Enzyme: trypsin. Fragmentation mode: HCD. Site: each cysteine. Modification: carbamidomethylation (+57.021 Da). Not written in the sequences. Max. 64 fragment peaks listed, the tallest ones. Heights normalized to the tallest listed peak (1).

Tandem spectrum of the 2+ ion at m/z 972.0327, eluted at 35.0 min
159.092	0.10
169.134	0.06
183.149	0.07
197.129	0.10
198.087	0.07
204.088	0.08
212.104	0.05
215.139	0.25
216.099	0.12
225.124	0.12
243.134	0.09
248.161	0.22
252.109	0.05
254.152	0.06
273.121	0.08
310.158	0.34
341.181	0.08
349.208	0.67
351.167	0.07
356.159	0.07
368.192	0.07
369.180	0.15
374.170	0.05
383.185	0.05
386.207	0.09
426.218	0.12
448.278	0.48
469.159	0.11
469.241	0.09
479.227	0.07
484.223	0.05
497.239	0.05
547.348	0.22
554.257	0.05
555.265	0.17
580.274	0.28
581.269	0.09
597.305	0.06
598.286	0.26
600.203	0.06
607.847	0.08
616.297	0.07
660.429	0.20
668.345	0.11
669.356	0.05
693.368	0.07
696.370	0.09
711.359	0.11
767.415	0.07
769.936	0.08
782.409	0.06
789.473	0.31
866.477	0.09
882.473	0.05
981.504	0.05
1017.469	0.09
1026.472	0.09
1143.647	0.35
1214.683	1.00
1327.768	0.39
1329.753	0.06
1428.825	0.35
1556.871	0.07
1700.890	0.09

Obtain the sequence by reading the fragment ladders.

The neutral mass of the precursor (m/z 972.0327, 2+) is 1942.051 Da.

For the y series, read from the C-terminus and start from water plus a proton (19.018):
y2 248.161: +229.143 = possibly K + T
y3 349.208: +101.047 = T
y4 448.278: +99.070 = V
y5 547.348: +99.070 = V
y6 660.429: +113.081 = L/I
y7 789.473: +129.044 = E
y8 1143.647: +354.174 = K(+226.08)
y9 1214.683: +71.036 = A
y10 1327.768: +113.085 = L/I
y11 1428.825: +101.057 = T
y12 1556.871: +128.046 = Q
MH+ - last y ion: 386.19 = a gap, not read here

Start at 1.007 (a proton) and follow the b series from the N-terminus:
b2 243.134: +242.127 = possibly E + L/I, or K + N
b(n) 616.297: +373.163 = a gap, not read here

From b 243.134, y 1556.871 and the neutral mass: 144.06 = possibly G + S

Reading, N- to C-terminus: [242.127][144.06]QTLAK(+226.08)ELVVT[229.143] (unresolved stretches are given as masses). Any L could be I.

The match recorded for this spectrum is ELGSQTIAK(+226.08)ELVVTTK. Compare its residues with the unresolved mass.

EL weighs 242.127, for the gap of 242.127.
GS weighs 144.053, for the gap of 144.06.
TK weighs 229.143, for the gap of 229.143.
Calculated mass 1942.045 Da; observed 1942.051 Da.

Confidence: very likely, 90%
Fragment annotation:
  1214.68 y(9)
  349.21 y(3)
  448.28 y(4)
  1327.77 y(10)
  1428.83 y(11)
  1143.65 y(8)
  789.47 y(7)
  598.29 b(6)-H2O
  215.14 a(2)
  248.16 y(2)
  547.35 y(5)
  660.43 y(6)
  369.18 b(4)-H2O
  216.10 int SQ
  426.22 int AK(+226.08)
  225.12 b(2)-H2O
  668.35 int IAK(+226.08)E
  386.21 int LGSQ
  243.13 b(2)
  607.85 y(9)^2
  769.94 y(12)-H2O^2
  273.12 int GSQ
  198.09 int SQ-H2O
  1556.87 y(12)
  616.30 b(6)
  597.31 int K(+226.08)EL
  782.41 b(8)-H2O
  374.17 int GSQT
  497.24 b(5)-H2O
  484.22 int K(+226.08)E